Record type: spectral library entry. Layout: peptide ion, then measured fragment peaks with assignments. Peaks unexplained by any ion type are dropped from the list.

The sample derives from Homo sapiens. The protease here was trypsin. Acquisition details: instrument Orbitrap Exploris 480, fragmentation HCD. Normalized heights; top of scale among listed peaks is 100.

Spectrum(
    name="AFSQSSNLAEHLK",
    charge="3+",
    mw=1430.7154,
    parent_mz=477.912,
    mzs=[120.081,129.102,130.086,147.113,191.118,216.098,219.113,251.150,260.197,267.110,338.145,397.258,526.297,597.334,710.418,824.468,911.497,998.526],
    intensities=[100,51,12,16,58,20,11,6,5,4,7,10,12,22,9,7,9,21],
    annotation=["imm F","y_1-18","y_1-17","y_1","a_2","int(SQ)","b_2","int(HL)","y_2","int(EH)","int(AEH)","y_3","y_4","y_5","y_6","y_7","y_8","y_9"]
)
Estimated probability: 0.99